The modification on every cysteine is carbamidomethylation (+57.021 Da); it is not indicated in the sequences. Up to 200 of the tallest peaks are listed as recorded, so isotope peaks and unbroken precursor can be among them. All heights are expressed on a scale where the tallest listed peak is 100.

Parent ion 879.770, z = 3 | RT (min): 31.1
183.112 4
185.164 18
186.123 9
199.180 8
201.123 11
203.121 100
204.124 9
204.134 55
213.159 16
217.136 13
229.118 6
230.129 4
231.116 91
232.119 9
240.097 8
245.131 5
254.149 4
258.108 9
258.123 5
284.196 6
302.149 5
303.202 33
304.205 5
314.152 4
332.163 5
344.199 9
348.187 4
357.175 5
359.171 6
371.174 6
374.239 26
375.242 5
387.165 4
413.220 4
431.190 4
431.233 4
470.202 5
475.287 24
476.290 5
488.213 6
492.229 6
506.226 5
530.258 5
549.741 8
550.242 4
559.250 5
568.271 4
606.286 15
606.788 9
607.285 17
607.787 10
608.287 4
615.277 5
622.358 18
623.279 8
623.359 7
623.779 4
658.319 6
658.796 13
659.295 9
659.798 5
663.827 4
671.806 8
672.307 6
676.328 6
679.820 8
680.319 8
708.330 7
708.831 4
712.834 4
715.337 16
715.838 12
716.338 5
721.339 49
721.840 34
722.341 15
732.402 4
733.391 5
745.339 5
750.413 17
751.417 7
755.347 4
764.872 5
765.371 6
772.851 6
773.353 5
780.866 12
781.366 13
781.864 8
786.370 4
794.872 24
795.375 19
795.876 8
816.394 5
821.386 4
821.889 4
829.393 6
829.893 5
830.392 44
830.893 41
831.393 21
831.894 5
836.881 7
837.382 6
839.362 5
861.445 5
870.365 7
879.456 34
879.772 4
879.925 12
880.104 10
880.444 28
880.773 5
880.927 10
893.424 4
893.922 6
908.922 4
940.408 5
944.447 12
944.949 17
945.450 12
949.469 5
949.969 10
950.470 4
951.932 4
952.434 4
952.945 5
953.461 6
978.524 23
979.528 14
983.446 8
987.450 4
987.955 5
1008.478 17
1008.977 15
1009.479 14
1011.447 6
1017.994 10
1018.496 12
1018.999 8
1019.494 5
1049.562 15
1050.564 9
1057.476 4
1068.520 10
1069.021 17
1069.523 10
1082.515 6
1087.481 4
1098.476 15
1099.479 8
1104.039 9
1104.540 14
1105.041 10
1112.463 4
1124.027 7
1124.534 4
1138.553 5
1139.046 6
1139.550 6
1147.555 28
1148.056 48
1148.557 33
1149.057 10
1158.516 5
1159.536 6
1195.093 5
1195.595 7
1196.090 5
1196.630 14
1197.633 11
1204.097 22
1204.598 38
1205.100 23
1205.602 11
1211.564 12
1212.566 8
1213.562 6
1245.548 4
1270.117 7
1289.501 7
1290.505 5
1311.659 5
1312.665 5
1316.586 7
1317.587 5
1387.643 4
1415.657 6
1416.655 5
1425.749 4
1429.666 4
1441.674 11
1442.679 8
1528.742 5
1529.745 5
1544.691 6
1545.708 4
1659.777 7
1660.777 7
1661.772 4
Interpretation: VMISATHSRDDLDFAVEQFTAVGK
Certainty: 99%
Mods: none; Elemental formula: C115H181N31O38S; Calculated mass: 2636.2905 Da; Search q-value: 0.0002; From protein: 8-amino-7-oxononanoate synthase (COPRO5265_1289, B5Y9Z4); Position in protein: 363-386; Observed mass: 2636.288 Da
Annotation:
- int(IS-H2O), 183.112
- y(2)-H2O, 186.123
- int(IS), 201.123
- a(2), 203.121
- a(2) iso1, 204.124
- y(2), 204.134
- int(MI-CO), 217.136
- int(DL), 229.118
- b(2), 231.116
- b(2) iso1, 232.119
- int(EQ-H2O), 240.097
- int(MI), 245.131
- int(EQ), 258.108
- y(3), 303.202
- y(3) iso1, 304.205
- int(MIS-H2O), 314.152
- int(MIS), 332.163
- b(3), 344.199
- int(VEQ), 357.175
- y(4), 374.239
- y(4) iso1, 375.242
- int(RDD), 387.165
- b(4)-H2O, 413.220
- b(4), 431.233
- y(5), 475.287
- y(5) iso1, 476.290
- int(EQFT), 506.226
- b(11)²⁺, 607.285
- b(11)²⁺ iso1, 607.787
- b(11)²⁺ iso2, 608.287
- y(6), 622.358
- y(6) iso1, 623.359
- b(12)²⁺, 663.827
- b(13)²⁺, 721.339
- b(13)²⁺ iso1, 721.840
- b(13)²⁺ iso2, 722.341
- y(7)-H2O, 732.402
- y(7)-NH3, 733.391
- y(7), 750.413
- y(7) iso1, 751.417
- y(21)³⁺, 765.371
- b(14)²⁺, 794.872
- b(14)²⁺ iso1, 795.375
- b(14)²⁺ iso2, 795.876
- b(15)-H2O²⁺, 821.386
- b(15)-H2O²⁺ iso1, 821.889
- b(15)²⁺, 830.392
- b(15)²⁺ iso1, 830.893
- b(15)²⁺ iso2, 831.393
- b(15)²⁺ iso3, 831.894
- y(8)-H2O, 861.445
- p³⁺, 879.772
- p³⁺ iso1, 880.104
- p³⁺ iso2, 880.444
- p³⁺ iso3, 880.773
- b(17)²⁺, 944.447
- b(17)²⁺ iso1, 944.949
- b(17)²⁺ iso2, 945.450
- y(17)²⁺, 949.469
- y(17)²⁺ iso1, 949.969
- y(17)²⁺ iso2, 950.470
- y(9), 978.524
- y(9) iso1, 979.528
- b(18)²⁺, 1008.478
- b(18)²⁺ iso1, 1008.977
- b(18)²⁺ iso2, 1009.479
- y(18)²⁺, 1017.994
- y(18)²⁺ iso1, 1018.496
- y(18)²⁺ iso2, 1018.999
- y(18)²⁺ iso3, 1019.494
- y(10), 1049.562
- y(10) iso1, 1050.564
- y(19)²⁺, 1068.520
- y(19)²⁺ iso1, 1069.021
- y(19)²⁺ iso2, 1069.523
- y(20)²⁺, 1104.039
- y(20)²⁺ iso1, 1104.540
- y(20)²⁺ iso2, 1105.041
- b(20)-NH3²⁺, 1124.027
- b(20)-NH3²⁺ iso1, 1124.534
- y(21)-H2O²⁺, 1138.553
- y(21)-H2O²⁺ iso1, 1139.046
- y(21)-H2O²⁺ iso2, 1139.550
- y(21)²⁺, 1147.555
- y(21)²⁺ iso1, 1148.056
- y(21)²⁺ iso2, 1148.557
- y(21)²⁺ iso3, 1149.057
- b(21)-NH3²⁺, 1159.536
- y(22)-H2O²⁺, 1195.093
- y(22)-H2O²⁺ iso1, 1195.595
- y(22)-H2O²⁺ iso2, 1196.090
- y(11), 1196.630
- y(11) iso1, 1197.633
- y(22)²⁺, 1204.097
- y(22)²⁺ iso1, 1204.598
- y(22)²⁺ iso2, 1205.100
- y(22)²⁺ iso3, 1205.602
- y(12), 1311.659
- y(12) iso1, 1312.665
- b(13), 1441.674
- b(13) iso1, 1442.679
- b(15), 1659.777
- b(15) iso1, 1660.777
- b(15) iso2, 1661.772

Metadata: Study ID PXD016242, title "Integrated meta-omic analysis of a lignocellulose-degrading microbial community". Experimental condition: organism: SEM1b microbial consortium (Ruminiclostridium thermocellum, Coprothermobacter proteolyticus, Methanothermobacter thermautotrophicus and others); material: cells from culture; medium: spruce cellulose medium; time: 18 h. Digested with trypsin. The measurements used Q Exactive as the mass spectrometer and HCD for fragmentation.